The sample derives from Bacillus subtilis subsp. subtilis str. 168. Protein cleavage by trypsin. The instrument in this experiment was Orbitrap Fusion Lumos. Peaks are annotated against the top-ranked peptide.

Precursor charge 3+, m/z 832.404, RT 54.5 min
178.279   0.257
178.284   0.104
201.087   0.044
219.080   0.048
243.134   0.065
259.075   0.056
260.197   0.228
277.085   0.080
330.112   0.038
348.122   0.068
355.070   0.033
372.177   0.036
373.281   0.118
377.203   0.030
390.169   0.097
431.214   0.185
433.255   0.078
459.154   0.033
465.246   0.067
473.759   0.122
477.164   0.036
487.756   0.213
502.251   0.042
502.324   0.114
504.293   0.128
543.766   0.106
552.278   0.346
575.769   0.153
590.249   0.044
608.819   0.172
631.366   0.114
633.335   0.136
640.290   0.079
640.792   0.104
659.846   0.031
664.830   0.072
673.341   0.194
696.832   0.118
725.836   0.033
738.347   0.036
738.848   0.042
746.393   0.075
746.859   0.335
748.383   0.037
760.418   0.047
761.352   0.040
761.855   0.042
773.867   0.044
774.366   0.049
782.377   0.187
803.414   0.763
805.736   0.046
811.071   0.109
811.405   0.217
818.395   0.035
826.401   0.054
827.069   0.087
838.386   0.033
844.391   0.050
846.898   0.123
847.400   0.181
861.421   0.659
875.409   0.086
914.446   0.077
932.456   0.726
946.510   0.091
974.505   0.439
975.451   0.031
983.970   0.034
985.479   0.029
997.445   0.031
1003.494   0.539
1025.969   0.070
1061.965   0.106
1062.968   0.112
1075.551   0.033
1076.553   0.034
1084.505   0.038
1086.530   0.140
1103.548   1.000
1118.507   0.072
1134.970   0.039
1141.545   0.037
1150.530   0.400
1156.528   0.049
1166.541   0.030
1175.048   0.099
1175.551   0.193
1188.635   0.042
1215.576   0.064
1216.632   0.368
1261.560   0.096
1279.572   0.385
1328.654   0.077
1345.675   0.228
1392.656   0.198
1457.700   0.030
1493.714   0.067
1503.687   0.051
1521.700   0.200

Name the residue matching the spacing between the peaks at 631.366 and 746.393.
The two peaks differ by 115.027; this matches aspartate (D), residue mass 115.027.

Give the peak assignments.
260.197: y2 +LK, 373.281: y3 +L, 502.324: y4 +E, 631.366: y5 +E, 746.393: y6 +D, 803.414: y7 +G, 932.456: y8 +E, 1003.494: y9 +A, 502.251: y9(2+), 1150.530: y10 +M(+15.99), 575.769: y10(2+), 1279.572: y11 +E, 640.290: y11(2+), 1392.656: y12 +I, 696.832: y12(2+), 1521.700: y13 +E, 761.352: y13(2+), 433.255: b3 +RYL, 504.293: b4 +A, 633.335: b5 +E, 861.421: b7 +NN, 431.214: b7(2+), 974.505: b8 +I, 487.756: b8(2+), 1103.548: b9 +E, 552.278: b9(2+), 1216.632: b10 +I, 608.819: b10(2+), 1345.675: b11 +E, 673.341: b11(2+), 746.859: b12(2+) +M(+15.99), 782.377: b13(2+) +A, 846.898: b14(2+) +E, 875.409: b15(2+) +G, 997.445: b17(2+) +DE, 1061.965: b18(2+) +E, 1118.507: b19(2+) +L, 1175.048: b20(2+) +L, 914.446: y8-H2O, 985.479: y9-H2O, 1215.576: y11-CH4SO, 1261.560: y11-H2O, 1457.700: y13-CH4SO, 1503.687: y13-H2O, 844.391: b7-NH3, 1086.530: b9-NH3, 543.766: b9-NH3(2+), 1328.654: b11-NH3, 664.830: b11-NH3(2+), 738.347: b12-NH3(2+), 773.867: b13-NH3(2+), 838.386: b14-NH3(2+), 1166.541: b20-NH3(2+), 946.510: a8, 1075.551: a9, 1188.635: a10, 811.071: p-CH4SO(3+), 826.401: p-H2O(3+), 201.087: internal AE, 219.080: internal M(+15.99)A, 243.134: internal IE, 259.075: internal EM(+15.99)-H2O, 277.085: internal EM(+15.99), 330.112: internal EM(+15.99)A-H2O, 348.122: internal EM(+15.99)A, 372.177: internal EIE, 390.169: internal IEM(+15.99), 477.164: internal EM(+15.99)AE, 640.792: y11(2+) 13C, 738.848: b12-NH3(2+) 13C, 761.855: y13(2+) 13C, 774.366: b13-NH3(2+) 13C, 811.405: p-CH4SO(3+) 13C, 847.400: b14(2+) 13C, 1076.553: a9 13C, 1175.551: b20(2+) 13C

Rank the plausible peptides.
RYLAENNIEIEM(+15.99)AEGDEELLK - 0.99

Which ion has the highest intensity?
That peak, m/z 1103.548, is b9: the first 9 residues (RYLAENNIE), charge 1+.

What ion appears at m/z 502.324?
That peak, m/z 502.324, is y4: the last 4 residues (ELLK), charge 1+.